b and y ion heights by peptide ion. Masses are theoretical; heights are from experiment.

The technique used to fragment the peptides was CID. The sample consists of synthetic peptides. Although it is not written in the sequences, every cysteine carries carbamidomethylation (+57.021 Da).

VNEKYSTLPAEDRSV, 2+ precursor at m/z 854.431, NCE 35
343.1612 4 b3
361.2194 7 y3
387.1931 1 y7 2+
468.2453 1 b8 2+
471.2562 4 b4
476.2463 9 y4
494.2589 1 y9 2+
552.2902 1 b10 2+
605.2889 3 y5
619.3066 1 y11 2+
634.3195 16 b5
674.3250 2 b12 2+
676.3260 4 y6
683.3541 13 y12 2+
721.3515 5 b6
747.8754 7 y13 2+
752.3755 4 b13 2+
773.3788 100 y7
795.8915 2 b14 2+
804.8969 9 y14 2+
822.3992 6 b7
886.4629 20 y8
935.4833 29 b8
987.5106 17 y9
1032.5360 1 b9
1074.5426 50 y10
1103.5731 1 b10
1232.6157 4 b11
1237.6060 44 y11
1347.6427 6 b12
1365.7009 3 y12
1494.7434 1 y13
1503.7438 1 b13
1590.7759 1 b14
1608.7864 1 y14

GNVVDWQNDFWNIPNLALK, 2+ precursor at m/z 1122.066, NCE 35
331.2340 1 y3
370.2085 1 b4
444.3181 2 y4
485.2354 1 b5
558.3610 1 y5
608.3478 1 y10 2+
655.4138 100 y6
671.3148 3 b6
722.8828 1 y12 2+
768.4978 15 y7
799.3734 3 b7
879.9517 3 y14 2+
882.5407 22 y8
913.4163 2 b8
937.4652 1 y15 2+
986.9995 3 y16 2+
1028.4432 6 b9
1036.5337 2 y17 2+
1068.6200 21 y9
1093.5551 1 y18 2+
1175.5116 5 b10
1215.6885 11 y10
1330.7155 9 y11
1361.5909 8 b11
1444.7583 19 y12
1475.6339 5 b12
1572.8169 26 y13
1588.7179 49 b13
1685.7706 1 b14
1758.8962 5 y14
1799.8136 1 b15
1873.9232 7 y15
1912.8977 3 b16
1972.9916 1 y16
1983.9348 2 b17

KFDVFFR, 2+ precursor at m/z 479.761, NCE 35
175.1190 2 y1
276.1707 6 b2
319.1708 1 b5 2+
322.1874 3 y2
342.1792 1 y5 2+
391.1976 9 b3
415.7134 1 y6 2+
469.2558 12 y3
490.2660 2 b4
568.3242 23 y4
637.3344 1 b5
683.3511 56 y5
784.4028 2 b6
830.4196 100 y6

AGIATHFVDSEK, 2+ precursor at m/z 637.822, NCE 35
242.1499 14 b3
276.1505 4 b6 2+
276.1554 4 y2
313.1870 7 b4
349.6847 1 b7 2+
362.6792 1 y6 2+
363.1874 69 y3
399.2189 1 b8 2+
414.2347 5 b5
431.2087 17 y7 2+
456.7323 1 b9 2+
478.2144 27 y4
481.7325 26 y8 2+
500.2484 2 b10 2+
517.2511 65 y9 2+
551.2936 24 b6
564.7697 10 b11 2+
573.7931 37 y10 2+
577.2828 27 y5
602.3038 32 y11 2+
698.3621 20 b7
724.3512 72 y6
797.4304 25 b8
861.4101 100 y7
912.4574 88 b9
962.4578 76 y8
999.4894 7 b10
1033.4949 43 y9
1128.5320 21 b11
1146.5790 6 y10
1203.6005 1 y11

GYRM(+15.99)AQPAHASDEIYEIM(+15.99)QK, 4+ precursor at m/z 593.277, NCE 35
189.1002 1 b3 2+
211.6070 1 y3 2+
221.0921 1 b2
262.6179 1 b4 2+
268.1490 1 y4 2+
275.1714 1 y2
298.1365 1 b5 2+
332.6703 1 y5 2+
343.4959 1 b9 3+
362.1658 2 b6 2+
367.1749 1 b10 3+
377.1932 1 b3
396.1856 1 b11 3+
414.2020 33 y6 2+
422.2068 7 y3
434.5279 1 b12 3+
446.2107 1 b8 2+
470.7440 4 y7 2+
477.5421 5 b13 3+
515.2368 7 b14 3+
517.5767 1 y13 3+
524.2286 1 b4
535.2654 17 y8 2+
535.2908 17 y4
550.2587 1 b10 2+
569.5912 13 b15 3+
592.6138 1 y15 3+
592.7788 1 y9 2+
616.2928 1 y16 3+
636.2949 1 y10 2+
650.3001 4 b17 3+
651.2882 3 b12 2+
664.3334 20 y5
665.3046 6 y17 3+
699.3119 1 b18 3+
715.8095 56 b13 2+
723.3243 1 b6
740.3428 1 y12 2+
772.3516 100 b14 2+
775.8614 1 y13 2+
820.3770 1 b7
824.3878 2 y14 2+
827.3968 18 y6
853.8832 12 b15 2+
888.4171 1 y15 2+
891.4141 1 b8
918.4045 10 b16 2+
940.4808 1 y7
974.9465 1 b17 2+
997.4533 1 y17 2+
1028.4730 1 b9
1069.5234 1 y8
1075.5039 1 y18 2+
1157.0355 1 y19 2+
1184.5504 1 y9

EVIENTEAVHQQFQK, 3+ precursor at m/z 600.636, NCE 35
229.1183 3 b2
275.1714 1 y2
275.6528 1 y4 2+
339.6821 1 y5 2+
342.2024 1 b3
408.2116 4 y6 2+
422.2398 1 y3
457.7458 3 y7 2+
471.2449 1 b4
493.2643 5 y8 2+
550.2984 1 y4
585.2878 1 b5
608.3094 15 y10 2+
665.3309 54 y11 2+
678.3569 1 y5
686.3356 1 b6
689.8335 1 b12 2+
729.8522 100 y12 2+
763.3677 1 b13 2+
786.3943 63 y13 2+
815.3781 2 b7
815.4158 2 y6
827.3970 1 b14 2+
835.9285 1 y14 2+
886.4153 1 b8
914.4843 1 y7
985.4836 1 b9
985.5214 1 y8
1114.5640 1 y9
1122.5426 1 b10
1215.6117 1 y10
1525.7281 1 b13
1571.7812 1 y13

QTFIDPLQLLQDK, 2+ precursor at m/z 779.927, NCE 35
230.1135 3 b2
262.1397 5 y2
377.1819 7 b3
390.1983 8 y3
429.2582 1 y7 2+
477.7846 4 y8 2+
490.2660 8 b4
503.2824 17 y4
535.2980 3 y9 2+
591.8401 5 y10 2+
605.2930 12 b5
616.3665 24 y5
665.3743 13 y11 2+
702.3457 1 b6
715.8981 2 y12 2+
744.4250 14 y6
815.4298 4 b7
857.5091 1 y7
943.4883 4 b8
954.5618 87 y8
1056.5724 4 b9
1069.5887 100 y9
1169.6565 5 b10
1182.6729 17 y10
1297.7151 4 b11
1329.7413 18 y11
1412.7421 3 b12
1430.7889 1 y12